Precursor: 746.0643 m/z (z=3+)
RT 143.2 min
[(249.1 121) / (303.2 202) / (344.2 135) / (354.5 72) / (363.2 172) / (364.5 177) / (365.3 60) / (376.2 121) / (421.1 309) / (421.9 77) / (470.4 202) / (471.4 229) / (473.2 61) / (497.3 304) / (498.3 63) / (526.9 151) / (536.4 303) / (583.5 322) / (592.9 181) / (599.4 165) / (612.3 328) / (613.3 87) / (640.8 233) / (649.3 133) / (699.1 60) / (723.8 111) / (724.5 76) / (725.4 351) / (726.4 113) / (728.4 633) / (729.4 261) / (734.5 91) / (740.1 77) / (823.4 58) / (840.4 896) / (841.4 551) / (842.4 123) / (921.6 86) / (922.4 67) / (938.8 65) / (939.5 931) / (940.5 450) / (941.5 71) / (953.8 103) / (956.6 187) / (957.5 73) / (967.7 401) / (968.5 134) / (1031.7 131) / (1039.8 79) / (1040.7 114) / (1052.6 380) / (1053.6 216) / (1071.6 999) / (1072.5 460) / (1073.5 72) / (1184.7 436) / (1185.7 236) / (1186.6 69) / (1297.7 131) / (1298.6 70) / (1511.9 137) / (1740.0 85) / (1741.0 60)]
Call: [+229.1629]-LQQELDDLLVDLDH[+57.0215]QR, 90%
Theoretical neutral mass: 2235.1698 Da
Mass error: +0.6 ppm
Share of listed intensity explained: 79%
Cleavages seen: 13 of 15
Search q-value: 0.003
Source protein: Myosin-9 (MYH9, P35579)
Protein's organism: Homo sapiens
Peak assignments:
mz,ion
1071.6,b_7
939.5,y_7
840.4,y_6
728.4,b_4
1072.5,b_7 iso1
940.5,y_7 iso1
1184.7,b_8
967.7,b_14²⁺
1052.6,y_8
725.4,y_5
612.3,y_4
583.5,y_9²⁺
497.3,y_3
536.4,b_7²⁺
729.4,b_4 iso1
1185.7,b_8 iso1
640.8,y_10²⁺
471.4,b_2
303.2,y_2
470.4,y_7²⁺
956.6,b_6
592.9,b_8²⁺
363.2,y_5²⁺
599.4,b_3
526.9,y_8²⁺
1511.9,b_11
649.3,b_9²⁺
1031.7,b_15²⁺
1297.7,b_9
249.1,y_3²⁺
726.4,y_5 iso1
613.3,y_4 iso1
921.6,y_7-H2O
1740.0,b_13
740.1,p-H2O³⁺
957.5,b_6 iso1
1298.6,b_9 iso1
498.3,y_3 iso1
699.1,b_10²⁺
1741.0,b_13 iso1
823.4,y_6-NH3

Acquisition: Material from Homo sapiens was analysed. enzyme=trypsin. Mass spectrometer Orbitrap Fusion, fragmentation CID. MS2 resolution: low (0.5 m/z tolerance).